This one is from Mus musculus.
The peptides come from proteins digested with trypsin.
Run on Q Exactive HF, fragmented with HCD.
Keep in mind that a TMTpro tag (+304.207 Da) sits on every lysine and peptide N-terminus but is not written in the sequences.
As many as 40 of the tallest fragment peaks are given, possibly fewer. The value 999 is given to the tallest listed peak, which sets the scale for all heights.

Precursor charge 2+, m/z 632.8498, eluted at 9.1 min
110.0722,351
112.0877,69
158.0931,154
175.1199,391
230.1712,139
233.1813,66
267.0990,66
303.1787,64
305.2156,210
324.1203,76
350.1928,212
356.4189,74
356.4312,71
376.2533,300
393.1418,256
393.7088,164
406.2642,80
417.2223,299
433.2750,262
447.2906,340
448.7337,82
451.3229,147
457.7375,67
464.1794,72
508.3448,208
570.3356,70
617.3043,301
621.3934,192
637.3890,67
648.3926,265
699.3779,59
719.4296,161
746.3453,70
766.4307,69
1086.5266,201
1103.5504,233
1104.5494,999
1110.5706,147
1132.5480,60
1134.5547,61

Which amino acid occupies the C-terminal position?
Arginine (R).

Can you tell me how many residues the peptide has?
Residues: 8.

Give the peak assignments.
175.1199: y1 +R, 303.1787: y2 +Q, 417.2223: y3 +N, 617.3043: y5 +AE, 746.3453: y6 +E, 406.2642: b1 +T, 648.3926: b3 +LE, 719.4296: b4 +A, 158.0931: y1-NH3, 112.0877: imm(R-NH3), 305.2156: tag ion

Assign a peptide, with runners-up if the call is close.
1. TLEAENQR, 99%
Probably mixed in: QHESQAM[Oxidation]EEGK [z=3] - 451.3229: y1, 508.3448: y2, 570.3356: b2, 637.3890: y3, 699.3779: b3, 766.4307: y4, 1132.5480: b7